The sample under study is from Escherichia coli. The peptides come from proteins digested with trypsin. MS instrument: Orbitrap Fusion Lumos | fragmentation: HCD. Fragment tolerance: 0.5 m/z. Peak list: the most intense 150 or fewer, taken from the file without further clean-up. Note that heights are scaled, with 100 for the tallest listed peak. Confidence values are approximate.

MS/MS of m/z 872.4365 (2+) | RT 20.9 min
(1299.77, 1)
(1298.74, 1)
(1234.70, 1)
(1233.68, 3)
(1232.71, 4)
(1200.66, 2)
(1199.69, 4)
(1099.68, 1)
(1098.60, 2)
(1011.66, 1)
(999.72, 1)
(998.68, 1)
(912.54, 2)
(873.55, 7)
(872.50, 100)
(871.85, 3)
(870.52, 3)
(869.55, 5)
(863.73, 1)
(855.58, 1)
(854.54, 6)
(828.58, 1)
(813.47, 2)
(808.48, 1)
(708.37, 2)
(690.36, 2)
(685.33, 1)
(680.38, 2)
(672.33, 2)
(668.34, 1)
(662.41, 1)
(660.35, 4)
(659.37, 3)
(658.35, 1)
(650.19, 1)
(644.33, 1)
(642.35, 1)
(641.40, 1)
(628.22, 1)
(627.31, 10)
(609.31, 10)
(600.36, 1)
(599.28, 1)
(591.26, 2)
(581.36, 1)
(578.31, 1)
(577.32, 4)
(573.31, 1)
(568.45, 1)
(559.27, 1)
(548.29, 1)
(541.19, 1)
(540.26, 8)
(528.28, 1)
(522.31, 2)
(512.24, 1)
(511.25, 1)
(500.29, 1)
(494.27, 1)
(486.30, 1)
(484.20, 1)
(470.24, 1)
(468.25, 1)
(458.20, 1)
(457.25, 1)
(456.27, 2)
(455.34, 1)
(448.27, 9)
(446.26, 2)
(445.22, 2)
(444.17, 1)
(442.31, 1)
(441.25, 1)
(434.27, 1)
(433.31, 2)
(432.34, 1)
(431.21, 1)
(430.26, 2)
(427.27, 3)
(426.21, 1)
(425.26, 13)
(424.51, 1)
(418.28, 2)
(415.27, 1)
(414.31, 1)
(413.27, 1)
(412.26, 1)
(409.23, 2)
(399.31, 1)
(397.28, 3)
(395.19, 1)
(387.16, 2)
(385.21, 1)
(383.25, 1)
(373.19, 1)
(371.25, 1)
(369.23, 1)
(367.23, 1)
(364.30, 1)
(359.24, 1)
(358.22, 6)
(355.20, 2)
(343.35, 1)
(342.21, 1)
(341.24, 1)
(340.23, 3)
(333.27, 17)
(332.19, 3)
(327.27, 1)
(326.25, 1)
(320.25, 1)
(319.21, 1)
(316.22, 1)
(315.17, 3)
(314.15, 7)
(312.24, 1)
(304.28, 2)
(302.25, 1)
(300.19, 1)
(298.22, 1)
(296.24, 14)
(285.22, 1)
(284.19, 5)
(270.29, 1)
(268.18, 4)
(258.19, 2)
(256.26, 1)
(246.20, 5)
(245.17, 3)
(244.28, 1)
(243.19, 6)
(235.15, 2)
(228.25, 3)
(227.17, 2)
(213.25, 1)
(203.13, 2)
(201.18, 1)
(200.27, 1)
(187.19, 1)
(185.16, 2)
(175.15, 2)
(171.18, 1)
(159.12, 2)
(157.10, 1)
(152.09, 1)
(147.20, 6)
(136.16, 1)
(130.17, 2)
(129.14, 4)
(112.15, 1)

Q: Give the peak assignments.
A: 175.15 -> y1, 304.28 -> y2, 433.31 -> y3, 548.29 -> y4, 685.33 -> y5, 813.47 -> y6, 912.54 -> y7, 1011.66 -> y8, 1098.60 -> y9, 1199.69 -> y10, 1298.74 -> y11, 333.27 -> b3, 157.10 -> y1-H2O, 415.27 -> y3-H2O, 668.34 -> y5-NH3, 201.18 -> b2-H2O, 528.28 -> b5-NH3, 418.28 -> a4, 1099.68 -> y9 13C, 1200.66 -> y10 13C, 1299.77 -> y11 13C

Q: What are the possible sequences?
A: MSNLVTSVVKHDEER
Confidence: 99%

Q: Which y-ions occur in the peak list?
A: y1, y2, y3, y4, y5, y6, y7, y8, y9, y10 and y11.

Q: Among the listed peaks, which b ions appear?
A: b3.

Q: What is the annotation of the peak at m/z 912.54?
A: The ion at m/z 912.54 is y7, corresponding to the last 7 residues (VKHDEER), charge 1+.

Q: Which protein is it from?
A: Ribosome-binding factor A (rbfA, P0A7G4), residues 109 to 123.